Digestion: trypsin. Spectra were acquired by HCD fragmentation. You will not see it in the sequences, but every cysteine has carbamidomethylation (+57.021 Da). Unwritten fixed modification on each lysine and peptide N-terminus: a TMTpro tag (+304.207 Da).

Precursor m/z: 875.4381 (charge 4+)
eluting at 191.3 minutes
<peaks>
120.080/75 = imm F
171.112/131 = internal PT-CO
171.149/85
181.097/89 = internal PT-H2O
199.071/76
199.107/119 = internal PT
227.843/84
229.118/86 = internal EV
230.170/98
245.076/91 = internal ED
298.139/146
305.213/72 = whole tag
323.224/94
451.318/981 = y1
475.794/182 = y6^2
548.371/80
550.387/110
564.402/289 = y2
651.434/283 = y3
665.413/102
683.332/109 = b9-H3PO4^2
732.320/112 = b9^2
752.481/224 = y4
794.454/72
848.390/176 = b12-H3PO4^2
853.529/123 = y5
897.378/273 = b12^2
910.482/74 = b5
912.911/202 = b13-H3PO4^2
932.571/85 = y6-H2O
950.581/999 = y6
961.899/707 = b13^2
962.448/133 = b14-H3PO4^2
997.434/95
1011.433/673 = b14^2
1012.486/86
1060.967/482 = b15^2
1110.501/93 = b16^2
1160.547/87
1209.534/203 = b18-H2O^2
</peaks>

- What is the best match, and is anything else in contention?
  TLFEDRDS(ph)DSQDEVVVESLPTTSIK
Estimated confidence: good
Alternatives: T(ph)LFEDRDSDSQDEVVVESLPTTSIK [speculative]

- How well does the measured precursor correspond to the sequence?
  The calculated m/z is 875.4401, so the error is -2.2 ppm.

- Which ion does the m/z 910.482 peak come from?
  Peak at m/z 910.482, assigned b5: the first 5 residues (TLFED), charge 1+.